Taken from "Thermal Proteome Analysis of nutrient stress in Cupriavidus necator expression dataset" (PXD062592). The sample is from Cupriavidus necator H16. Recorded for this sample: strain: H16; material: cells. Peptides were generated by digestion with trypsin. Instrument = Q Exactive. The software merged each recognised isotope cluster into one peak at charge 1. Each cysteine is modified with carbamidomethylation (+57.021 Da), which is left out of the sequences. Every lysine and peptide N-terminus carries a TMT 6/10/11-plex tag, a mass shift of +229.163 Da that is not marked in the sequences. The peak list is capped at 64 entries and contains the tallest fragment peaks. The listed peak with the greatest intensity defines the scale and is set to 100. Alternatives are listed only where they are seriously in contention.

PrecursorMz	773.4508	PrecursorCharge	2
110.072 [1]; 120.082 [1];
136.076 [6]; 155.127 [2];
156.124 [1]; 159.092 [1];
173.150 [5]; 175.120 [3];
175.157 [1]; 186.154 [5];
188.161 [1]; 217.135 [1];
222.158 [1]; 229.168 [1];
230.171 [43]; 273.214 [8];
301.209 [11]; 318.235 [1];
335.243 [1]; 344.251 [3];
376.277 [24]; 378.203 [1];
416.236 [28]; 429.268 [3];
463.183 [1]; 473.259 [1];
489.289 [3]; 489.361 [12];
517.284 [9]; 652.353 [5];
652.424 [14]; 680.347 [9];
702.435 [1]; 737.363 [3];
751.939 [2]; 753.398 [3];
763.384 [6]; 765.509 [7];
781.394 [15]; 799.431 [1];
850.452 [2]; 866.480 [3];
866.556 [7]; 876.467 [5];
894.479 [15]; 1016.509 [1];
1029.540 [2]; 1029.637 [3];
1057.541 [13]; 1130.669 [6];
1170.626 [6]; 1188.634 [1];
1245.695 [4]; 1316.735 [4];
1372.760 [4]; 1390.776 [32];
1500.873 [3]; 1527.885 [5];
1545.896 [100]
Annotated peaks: y1 at 376.277 | y2 at 489.361 | y3 at 652.424 | y4 at 765.509 | y5 at 866.556 | y7 at 1130.669 | y8 at 1245.695 | b1 at 301.209 | b2 at 416.236 | b3 at 517.284 | b4 at 680.347 | b5 at 781.394 | b6 at 894.479 | b7 at 1057.541 | b8 at 1170.626 | b5-H2O at 763.384 | b6-H2O at 876.467 | a1 at 273.214 | a3 at 489.289 | a4 at 652.353 | a5 at 753.398 | a6 at 866.480 | p at 1545.896 | internal YTL at 378.203 | imm Y at 136.076 | tag ion at 230.171
Proposed peptide: ADTYTLYLK [confident]
Molecular formula: C67[13C]8H118N12[15N]2O20
Calculated mass: 1544.8856 Da
Error: +0.9 ppm
Explained intensity: 78%
Backbone bonds with an ion: 8 of 8
Taxon: Cupriavidus necator
Specificity: one end was not made by the enzyme